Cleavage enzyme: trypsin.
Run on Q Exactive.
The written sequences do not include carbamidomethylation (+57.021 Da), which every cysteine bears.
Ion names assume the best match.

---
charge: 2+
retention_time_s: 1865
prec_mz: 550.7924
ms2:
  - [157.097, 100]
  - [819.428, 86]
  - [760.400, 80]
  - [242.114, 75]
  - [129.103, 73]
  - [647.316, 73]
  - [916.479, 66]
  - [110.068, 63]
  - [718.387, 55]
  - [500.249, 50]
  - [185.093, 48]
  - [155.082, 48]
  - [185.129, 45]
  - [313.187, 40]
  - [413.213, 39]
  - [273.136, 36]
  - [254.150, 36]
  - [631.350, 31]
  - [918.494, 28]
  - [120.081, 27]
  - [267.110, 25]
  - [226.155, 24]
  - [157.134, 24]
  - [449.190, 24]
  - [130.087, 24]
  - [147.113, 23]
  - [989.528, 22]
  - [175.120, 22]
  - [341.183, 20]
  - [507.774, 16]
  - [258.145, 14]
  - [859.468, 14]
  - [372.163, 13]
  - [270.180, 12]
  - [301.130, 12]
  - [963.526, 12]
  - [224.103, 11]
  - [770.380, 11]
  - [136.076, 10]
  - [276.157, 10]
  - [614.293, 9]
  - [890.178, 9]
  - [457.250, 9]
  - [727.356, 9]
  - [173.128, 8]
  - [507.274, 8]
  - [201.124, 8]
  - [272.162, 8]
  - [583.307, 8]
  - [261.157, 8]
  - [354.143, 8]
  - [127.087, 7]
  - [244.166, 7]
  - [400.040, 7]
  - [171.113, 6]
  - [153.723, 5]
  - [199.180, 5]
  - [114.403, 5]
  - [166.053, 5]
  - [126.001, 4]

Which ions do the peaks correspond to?
y1 at 147.113, y2 at 276.157, y3 at 413.213, y4 at 500.249, y5 at 647.316, y6 at 760.400, y7 at 859.468, y9++ at 507.274, b2 at 185.093, b3 at 242.114, b4 at 341.183, y1-H2O at 129.103, y1-NH3 at 130.087, y2-H2O at 258.145, b3-H2O at 224.103, a2 at 157.097, a4 at 313.187, PG-CO internal at 127.087, PG internal at 155.082, PGV internal at 254.150, HE internal at 267.110, GVI internal at 270.180, SHE internal at 354.143, imm F at 120.081

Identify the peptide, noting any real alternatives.
* SPGVIFSHEK [0.99]

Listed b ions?
b2, b3 and b4.

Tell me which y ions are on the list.
y1, y2, y3, y4, y5, y6, y7 and y9.